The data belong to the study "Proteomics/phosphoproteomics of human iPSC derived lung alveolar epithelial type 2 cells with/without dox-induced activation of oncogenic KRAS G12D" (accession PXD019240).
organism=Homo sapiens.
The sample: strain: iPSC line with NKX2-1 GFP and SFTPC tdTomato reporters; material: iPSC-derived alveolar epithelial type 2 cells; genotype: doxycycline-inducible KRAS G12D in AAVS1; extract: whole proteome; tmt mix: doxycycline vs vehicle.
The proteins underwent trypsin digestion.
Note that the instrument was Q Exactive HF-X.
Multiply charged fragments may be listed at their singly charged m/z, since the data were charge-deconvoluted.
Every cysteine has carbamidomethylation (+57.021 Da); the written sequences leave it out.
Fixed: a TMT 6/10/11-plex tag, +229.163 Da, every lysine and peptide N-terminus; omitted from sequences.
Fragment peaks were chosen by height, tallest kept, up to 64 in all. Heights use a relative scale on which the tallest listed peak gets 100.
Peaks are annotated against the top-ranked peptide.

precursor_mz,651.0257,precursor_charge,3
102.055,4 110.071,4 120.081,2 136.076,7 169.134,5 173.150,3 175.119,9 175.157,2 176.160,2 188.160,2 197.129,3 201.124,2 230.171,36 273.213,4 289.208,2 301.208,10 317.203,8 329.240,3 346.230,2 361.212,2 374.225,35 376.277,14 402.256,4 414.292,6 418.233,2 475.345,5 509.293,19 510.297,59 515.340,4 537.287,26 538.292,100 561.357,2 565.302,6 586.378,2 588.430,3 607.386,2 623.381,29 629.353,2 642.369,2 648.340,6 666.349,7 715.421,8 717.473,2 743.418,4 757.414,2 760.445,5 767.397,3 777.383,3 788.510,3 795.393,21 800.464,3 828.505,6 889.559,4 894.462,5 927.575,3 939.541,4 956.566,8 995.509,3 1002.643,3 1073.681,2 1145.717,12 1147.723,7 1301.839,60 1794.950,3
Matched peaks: cleaved tag at 230.171 | b5+ at 795.393 | y1+ at 175.119 | y9+ at 956.566 | b4+ at 666.349 | b4-H2O+ at 648.340 | b3+ at 565.302 | y7+ at 760.445 | b6+ at 894.462 | y9-NH3+ at 939.541 | y7-NH3+ at 743.418 | immonium E at 102.055 | a5+ at 767.397 | b5-H2O+ at 777.383 | b7+ at 995.509 | b2+ at 418.233 | immonium F at 120.081 | b1+ at 361.212 | y6-NH3+ at 642.369
ID: MGFTEVTPVTGASLRR (0.90)
PTMs: only the fixed ones
Elemental formula: C82[13C]4H144N23[15N]O25S
Calculated mass: 1950.0560 Da
Explained intensity: 21%
Bond coverage: 9 of 15
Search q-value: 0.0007
From protein: Double-stranded RNA-specific adenosine deaminase (ADAR, P55265)
Protein positions: 802-817
Neutral mass: 1950.055 Da
Residues the ladder does not order: P8-V9, T10-R15